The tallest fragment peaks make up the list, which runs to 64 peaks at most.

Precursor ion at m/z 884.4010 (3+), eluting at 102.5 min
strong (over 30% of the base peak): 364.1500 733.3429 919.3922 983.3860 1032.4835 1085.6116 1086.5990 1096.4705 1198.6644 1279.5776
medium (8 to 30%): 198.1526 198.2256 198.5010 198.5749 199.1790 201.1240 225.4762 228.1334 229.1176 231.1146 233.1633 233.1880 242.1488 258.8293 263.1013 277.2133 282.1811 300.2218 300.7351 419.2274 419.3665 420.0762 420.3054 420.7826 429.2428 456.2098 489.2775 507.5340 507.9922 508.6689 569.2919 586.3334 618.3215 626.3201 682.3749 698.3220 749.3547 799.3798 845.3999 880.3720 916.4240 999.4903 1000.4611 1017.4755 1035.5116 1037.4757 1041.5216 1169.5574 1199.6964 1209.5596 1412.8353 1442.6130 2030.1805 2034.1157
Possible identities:
* [-17.0265]-QITKEDFATFDYILCM[+15.9949]DESNLR	high
Modifications: cyclisation to pyroglutamate on the N-terminus and oxidation on M16; Chemical formula: C116H175N27O40S2; Calculated monoisotopic mass: 2650.1931 Da; Error: -4.5 ppm; Share of listed intensity explained: 37%; Bond coverage: 12 of 21; From protein: Low molecular weight phosphotyrosine protein phosphatase (ACP1, P24666); Residues: 77-98; Neutral mass: 2650.181 Da
What each peak is:
| m/z | ion |
|---|---|
| 364.1500 | int(TFD) |
| 489.2775 | y4 |
| 618.3215 | y5 |
| 698.3220 | b6 |
| 733.3429 | y6 |
| 845.3999 | b7 |
| 880.3720 | y7 |
| 916.4240 | b8 |
| 919.3922 | y8-CH4SO |
| 983.3860 | y8 |
| 999.4903 | b9-H2O |
| 1000.4611 | b9-NH3 |
| 1017.4755 | b9 |
| 1096.4705 | y9 |
| 1209.5596 | y10 |
| 1279.5776 | b11 |
| 1442.6130 | b12 |

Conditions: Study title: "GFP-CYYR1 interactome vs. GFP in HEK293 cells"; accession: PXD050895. The material is from Homo sapiens. Sample details: strain: HEK293; material: cell lysate; extract: GFP-Trap affinity pull-down. The digestion used trypsin. The instrument was Q Exactive HF-X, and the fragmentation method was HCD.